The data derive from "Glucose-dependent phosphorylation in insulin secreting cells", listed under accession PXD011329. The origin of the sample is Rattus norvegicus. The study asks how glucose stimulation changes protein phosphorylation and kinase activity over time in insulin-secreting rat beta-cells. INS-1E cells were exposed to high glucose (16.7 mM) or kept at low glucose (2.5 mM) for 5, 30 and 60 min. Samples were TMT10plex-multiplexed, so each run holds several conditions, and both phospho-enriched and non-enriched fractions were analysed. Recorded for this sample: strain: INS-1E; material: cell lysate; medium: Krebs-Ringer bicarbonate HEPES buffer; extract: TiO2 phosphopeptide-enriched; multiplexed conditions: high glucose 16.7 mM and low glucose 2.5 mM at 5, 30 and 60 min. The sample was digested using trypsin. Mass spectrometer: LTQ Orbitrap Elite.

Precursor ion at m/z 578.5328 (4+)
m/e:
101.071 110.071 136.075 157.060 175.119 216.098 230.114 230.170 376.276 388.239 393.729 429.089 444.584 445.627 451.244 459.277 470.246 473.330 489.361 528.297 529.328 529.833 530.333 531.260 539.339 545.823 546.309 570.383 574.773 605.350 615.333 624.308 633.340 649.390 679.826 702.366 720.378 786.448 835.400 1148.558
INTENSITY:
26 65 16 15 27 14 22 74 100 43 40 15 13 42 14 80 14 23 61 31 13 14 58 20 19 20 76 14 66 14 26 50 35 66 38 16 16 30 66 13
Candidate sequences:
- [+229.1629]-SAASSSDTQVSC[+57.0215]DHC[+57.0215]LK[+229.1629]: very strong
Modifications: a TMT 6/10/11-plex tag on the N-terminus, carbamidomethylation on C12, carbamidomethylation on C15 and a TMT 6/10/11-plex tag on K17; Molecular formula: C87[13C]8H157N25[15N]2O35S2; Monoisotopic mass: 2310.0986 Da; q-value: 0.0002; Neutral mass: 2310.102 Da
Fragment matches:
376.276: y1
459.277: b3
546.309: b4
230.170: tag ion
574.773: y7^2
835.400: b7
649.390: y3
110.071: H immonium
489.361: y2
624.308: y8^2
388.239: b2
393.729: y4^2
679.826: y9-17^2
633.340: b5
528.297: b4-18
786.448: y4
101.071: Q immonium
615.333: b5-18
230.114: TQ internal
531.260: y6^2
720.378: b6
702.366: b6-18
451.244: y5^2
605.350: a5